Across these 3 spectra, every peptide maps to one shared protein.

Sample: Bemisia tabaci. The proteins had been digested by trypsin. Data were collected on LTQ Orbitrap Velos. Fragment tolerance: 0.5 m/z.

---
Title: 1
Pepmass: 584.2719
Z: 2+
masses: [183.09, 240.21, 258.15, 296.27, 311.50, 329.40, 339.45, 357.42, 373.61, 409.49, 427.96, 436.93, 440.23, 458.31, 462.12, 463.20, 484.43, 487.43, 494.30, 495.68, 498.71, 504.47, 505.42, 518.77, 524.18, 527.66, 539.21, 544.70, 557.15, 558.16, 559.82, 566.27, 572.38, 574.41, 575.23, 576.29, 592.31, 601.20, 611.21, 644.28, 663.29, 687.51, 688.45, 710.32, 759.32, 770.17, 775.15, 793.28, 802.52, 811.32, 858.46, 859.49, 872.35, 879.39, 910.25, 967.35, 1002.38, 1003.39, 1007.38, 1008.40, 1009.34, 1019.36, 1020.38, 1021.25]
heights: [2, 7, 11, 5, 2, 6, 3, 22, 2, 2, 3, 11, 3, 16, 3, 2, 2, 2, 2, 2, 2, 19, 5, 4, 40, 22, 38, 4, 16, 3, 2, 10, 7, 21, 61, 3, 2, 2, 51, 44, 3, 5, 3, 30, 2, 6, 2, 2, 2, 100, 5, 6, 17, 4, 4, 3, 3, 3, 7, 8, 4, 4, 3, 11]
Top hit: [+42.0106]-ASGVTVSDIC[+45.9877]K, 99%
Matched peaks: 183.09 is b2-H2O, 240.21 is b3-H2O, 258.15 is b3, 296.27 is y2, 357.42 is b4, 440.23 is b5-H2O, 458.31 is b5, 524.18 is y4, 527.66 is y10++, 539.21 is b6-H2O, 557.15 is b6, 558.16 is b6 M+1, 575.23 is p-H2O++, 611.21 is y5, 644.28 is b7, 710.32 is y6, 759.32 is b8, 793.28 is y7-H2O, 811.32 is y7, 872.35 is b9, 967.35 is y9, 1021.25 is b10

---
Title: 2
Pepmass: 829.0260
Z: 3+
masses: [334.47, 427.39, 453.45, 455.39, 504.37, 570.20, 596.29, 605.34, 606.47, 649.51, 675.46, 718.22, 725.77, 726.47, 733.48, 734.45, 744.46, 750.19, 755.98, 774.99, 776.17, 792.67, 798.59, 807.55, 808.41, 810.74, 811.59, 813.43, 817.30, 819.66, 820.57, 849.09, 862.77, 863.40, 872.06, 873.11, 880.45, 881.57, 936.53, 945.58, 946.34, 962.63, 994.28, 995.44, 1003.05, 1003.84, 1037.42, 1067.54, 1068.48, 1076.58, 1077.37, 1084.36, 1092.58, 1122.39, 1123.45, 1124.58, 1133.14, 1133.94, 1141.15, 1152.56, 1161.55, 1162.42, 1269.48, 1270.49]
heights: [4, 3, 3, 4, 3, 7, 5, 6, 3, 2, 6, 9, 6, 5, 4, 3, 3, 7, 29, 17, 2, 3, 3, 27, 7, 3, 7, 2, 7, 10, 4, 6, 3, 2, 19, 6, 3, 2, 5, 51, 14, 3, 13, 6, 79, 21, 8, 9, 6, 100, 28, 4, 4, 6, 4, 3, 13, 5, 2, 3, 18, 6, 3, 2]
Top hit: YGLFDFEYTHQC[+45.9877]QGTSEASKK, 90%
Matched peaks: 596.29 is b5, 718.22 is y18+++, 725.77 is y13++, 750.19 is y7, 755.98 is y19+++, 807.55 is y14++ or y8, 872.06 is y15++ or b7, 945.58 is y16++, 994.28 is y17-NH3++ or y17-H2O++, 1003.05 is y17++, 1067.54 is y18-H2O++, 1076.58 is y18++, 1084.36 is y10, 1133.14 is y19++, 1161.55 is y20++

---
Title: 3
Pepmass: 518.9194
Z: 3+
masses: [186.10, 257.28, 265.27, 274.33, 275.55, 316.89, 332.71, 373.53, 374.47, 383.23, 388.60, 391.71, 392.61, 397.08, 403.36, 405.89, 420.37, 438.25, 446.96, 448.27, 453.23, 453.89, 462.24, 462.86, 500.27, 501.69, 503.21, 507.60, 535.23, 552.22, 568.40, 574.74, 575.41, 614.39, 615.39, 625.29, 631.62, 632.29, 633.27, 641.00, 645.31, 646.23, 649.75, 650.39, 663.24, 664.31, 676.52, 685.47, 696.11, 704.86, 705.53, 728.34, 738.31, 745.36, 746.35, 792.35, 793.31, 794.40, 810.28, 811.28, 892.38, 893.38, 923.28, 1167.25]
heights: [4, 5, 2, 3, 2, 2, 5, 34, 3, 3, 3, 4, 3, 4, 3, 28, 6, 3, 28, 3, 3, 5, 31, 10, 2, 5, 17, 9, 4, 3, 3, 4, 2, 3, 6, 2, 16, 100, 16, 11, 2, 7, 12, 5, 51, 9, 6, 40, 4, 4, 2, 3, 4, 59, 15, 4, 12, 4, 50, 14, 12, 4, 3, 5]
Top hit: NAAYDQFLEDLQK, 99%
Matched peaks: 186.10 is b2, 373.53 is y6++, 405.89 is b7++, 446.96 is y7++, 462.24 is b8++, 503.21 is y4, 535.23 is b5, 568.40 is y9++, 631.62 is b11-H2O++, 632.29 is y5, 633.27 is y5 M+1, 641.00 is b11++ or y10-H2O++, 646.23 is b6-NH3, 649.75 is y10++, 663.24 is b6, 664.31 is b6 M+1, 685.47 is y11++, 704.86 is b12++, 728.34 is y6-NH3, 745.36 is y6, 746.35 is y6 M+1, 793.31 is b7-NH3, 794.40 is b7-NH3 M+1, 810.28 is b7, 811.28 is b7 M+1, 892.38 is y7, 893.38 is y7 M+1

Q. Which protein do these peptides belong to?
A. ADF-H domain-containing protein (BEMITA_LOCUS1067, A0A9P0G1H1).

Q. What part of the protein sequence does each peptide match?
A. ASGVTVSDICK (2-12), NAAYDQFLEDLQK (46-58), YGLFDFEYTHQCQGTSEASKK (66-86).

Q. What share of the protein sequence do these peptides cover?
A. 45 of 148 residues (30%).